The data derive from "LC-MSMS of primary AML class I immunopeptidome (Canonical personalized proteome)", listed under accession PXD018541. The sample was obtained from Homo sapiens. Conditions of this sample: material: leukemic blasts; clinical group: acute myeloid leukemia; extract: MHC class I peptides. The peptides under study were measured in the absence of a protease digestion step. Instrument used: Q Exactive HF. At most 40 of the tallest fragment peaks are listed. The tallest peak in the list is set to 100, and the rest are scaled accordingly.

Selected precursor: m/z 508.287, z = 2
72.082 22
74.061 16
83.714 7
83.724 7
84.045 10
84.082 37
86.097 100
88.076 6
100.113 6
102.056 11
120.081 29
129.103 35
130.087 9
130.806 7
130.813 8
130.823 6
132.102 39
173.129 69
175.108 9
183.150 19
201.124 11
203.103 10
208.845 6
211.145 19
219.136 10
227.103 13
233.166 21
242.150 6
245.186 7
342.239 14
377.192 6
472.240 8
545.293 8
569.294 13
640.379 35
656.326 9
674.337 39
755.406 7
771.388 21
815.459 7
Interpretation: TTKDVEPLL
Match confidence: low
Other possibilities: SLKSEEPIL (low)
Measured neutral mass: 1014.559 Da
Fragment annotation (best match):
mz,ion
72.082,imm. V
74.061,a1
84.045,imm. E-H2O
84.082,imm. K-NH3
86.097,imm. L/I
102.056,imm. E
132.102,y1
175.108,a2
183.150,int. PL-CO
203.103,b2
211.145,int. PL
227.103,int. EP
245.186,y2
342.239,y3
377.192,b7-H2O++
472.240,int. KDVE
545.293,b5
656.326,b6-H2O
674.337,b6
771.388,b7